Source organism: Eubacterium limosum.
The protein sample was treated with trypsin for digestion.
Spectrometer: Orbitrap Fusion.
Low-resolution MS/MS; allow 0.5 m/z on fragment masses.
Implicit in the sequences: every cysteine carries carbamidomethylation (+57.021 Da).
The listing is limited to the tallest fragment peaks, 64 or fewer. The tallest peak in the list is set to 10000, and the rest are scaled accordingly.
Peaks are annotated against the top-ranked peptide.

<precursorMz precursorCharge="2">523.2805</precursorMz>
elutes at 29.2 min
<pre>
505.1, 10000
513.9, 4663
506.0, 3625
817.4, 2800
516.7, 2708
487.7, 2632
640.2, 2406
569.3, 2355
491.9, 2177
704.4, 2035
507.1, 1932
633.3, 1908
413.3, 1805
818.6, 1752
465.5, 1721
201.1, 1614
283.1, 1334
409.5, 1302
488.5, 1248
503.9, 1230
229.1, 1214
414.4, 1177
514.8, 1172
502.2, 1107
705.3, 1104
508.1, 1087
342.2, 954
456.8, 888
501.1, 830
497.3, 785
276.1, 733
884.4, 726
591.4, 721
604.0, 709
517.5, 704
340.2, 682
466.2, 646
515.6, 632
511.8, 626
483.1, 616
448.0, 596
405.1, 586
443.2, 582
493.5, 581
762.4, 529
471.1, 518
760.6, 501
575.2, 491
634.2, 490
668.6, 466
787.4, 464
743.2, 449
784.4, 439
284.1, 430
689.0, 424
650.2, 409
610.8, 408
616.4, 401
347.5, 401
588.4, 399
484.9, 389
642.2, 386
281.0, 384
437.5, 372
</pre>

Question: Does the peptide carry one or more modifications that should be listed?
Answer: None.

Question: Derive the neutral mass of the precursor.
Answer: 1044.546 Da, found by subtracting 1.00728 from the m/z and multiplying the difference by 2.

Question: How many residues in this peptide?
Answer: 9 amino acid residues.

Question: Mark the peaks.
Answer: 201.1 [a2+] | 229.1 [b2+] | 276.1 [y2+] | 342.2 [b3+] | 405.1 [y3+] | 409.5 [y7++] | 413.3 [b4+] | 502.2 [y4-H2O+] | 513.9 [prec-H2O++] | 616.4 [y5-NH3+] | 633.3 [y5+] | 634.2 [y5+ M+1] | 704.4 [y6+] | 705.3 [y6+ M+1] | 817.4 [y7+] | 818.6 [y7+ M+1]

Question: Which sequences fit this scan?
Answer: DILALDETR
Probability correct: 0.99